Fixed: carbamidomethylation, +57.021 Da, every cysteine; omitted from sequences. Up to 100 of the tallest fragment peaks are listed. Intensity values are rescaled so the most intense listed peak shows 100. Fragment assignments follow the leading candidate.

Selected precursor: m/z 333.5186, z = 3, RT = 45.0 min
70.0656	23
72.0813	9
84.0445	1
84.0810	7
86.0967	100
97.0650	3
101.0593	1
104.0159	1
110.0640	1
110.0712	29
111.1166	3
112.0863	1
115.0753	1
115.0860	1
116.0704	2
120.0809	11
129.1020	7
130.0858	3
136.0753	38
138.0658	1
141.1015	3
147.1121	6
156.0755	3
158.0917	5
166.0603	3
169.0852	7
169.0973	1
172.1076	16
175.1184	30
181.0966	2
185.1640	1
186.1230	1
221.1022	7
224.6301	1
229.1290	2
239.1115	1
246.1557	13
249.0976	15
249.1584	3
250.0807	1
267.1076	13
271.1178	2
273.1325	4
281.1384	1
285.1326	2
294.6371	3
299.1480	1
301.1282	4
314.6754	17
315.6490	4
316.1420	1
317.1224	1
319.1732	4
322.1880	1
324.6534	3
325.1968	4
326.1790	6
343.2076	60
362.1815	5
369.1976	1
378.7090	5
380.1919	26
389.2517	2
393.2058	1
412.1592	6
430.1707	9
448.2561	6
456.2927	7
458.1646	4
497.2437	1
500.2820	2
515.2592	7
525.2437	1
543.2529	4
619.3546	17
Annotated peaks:
175.1184,y1
246.1557,y2
343.2076,y3
172.1076,y3^2
456.2927,y4
619.3546,y5
378.7090,y6^2
380.1919,b3
543.2529,b4
158.0917,y1-17
229.1290,y2-17
325.1968,y3-18
326.1790,y3-17
362.1815,b3-18
525.2437,b4-18
515.2592,a4
141.1015,internal PA-28
169.0973,internal PA
239.1115,internal EH-28
249.0976,internal EH-18
267.1076,internal EH
273.1325,internal HY-28
301.1282,internal HY
412.1592,internal EHY-18
430.1707,internal EHY
70.0656,imm P
84.0445,imm E-18
86.0967,imm L/I
110.0712,imm H
112.0863,imm R-17
136.0753,imm Y
Suggested sequence: LEHYLPAR (confidence 99%)
PTMs: none
Precursor error: -0.5 ppm
Observed mass: 997.534 Da
Residues the ladder does not order: L1-E2

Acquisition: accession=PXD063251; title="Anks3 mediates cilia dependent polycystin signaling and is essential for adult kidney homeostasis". The sample originates from Mus musculus. Sample details: strain: Pkd1 flox/flox; Pax8rtTA; TetOCre; material: primary kidney cell culture; extract: anti-Anks3 immunoprecipitate, 75 kDa gel band. Peptides were produced with trypsin as the protease. Mass spectrometer: Q Exactive Plus.